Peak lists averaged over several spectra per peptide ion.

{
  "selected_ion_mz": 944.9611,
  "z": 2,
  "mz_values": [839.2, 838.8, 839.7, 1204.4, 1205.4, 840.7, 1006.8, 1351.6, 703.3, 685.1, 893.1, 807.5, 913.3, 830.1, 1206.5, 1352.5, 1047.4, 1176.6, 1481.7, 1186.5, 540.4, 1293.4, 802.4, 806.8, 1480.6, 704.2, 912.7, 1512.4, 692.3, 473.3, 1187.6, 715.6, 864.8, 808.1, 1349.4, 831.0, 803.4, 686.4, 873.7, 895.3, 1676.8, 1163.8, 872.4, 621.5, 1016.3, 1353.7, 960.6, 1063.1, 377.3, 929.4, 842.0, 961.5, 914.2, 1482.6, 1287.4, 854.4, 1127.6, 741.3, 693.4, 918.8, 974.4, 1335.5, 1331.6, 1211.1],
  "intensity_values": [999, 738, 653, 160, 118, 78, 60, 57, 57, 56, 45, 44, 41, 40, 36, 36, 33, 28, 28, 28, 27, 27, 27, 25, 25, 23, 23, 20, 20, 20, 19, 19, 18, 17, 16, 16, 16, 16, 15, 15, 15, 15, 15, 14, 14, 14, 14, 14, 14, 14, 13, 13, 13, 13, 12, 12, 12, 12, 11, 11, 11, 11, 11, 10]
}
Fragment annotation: y4 = 540.4, y5 +Y = 703.3, y6 +V = 802.4, y10 = 1204.4, y11 +M(ox) = 1351.6, y12 +E = 1480.6, y14++ +PV = 839.2, y14-H2O++ = 830.1, y5 isotope = 704.2, y6 isotope = 803.4, y10 isotope = 1205.4, y11 isotope = 1352.5, y12 isotope = 1481.7
Proposed sequence: VLPVEM(ox)PFSAVYYSDR - firm, 99%
Mods: oxidation on M6; Elemental formula: C87H129N19O26S; Matched intensity: 40%; Protein's organism: Escherichia coli; Residues the ladder does not order: V1-L2, P3-V4, P7-A10, Y13-R16

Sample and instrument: Biological source: Escherichia coli. The method of fragmentation was CID. The fragment scans are low resolution (about ±0.5 m/z).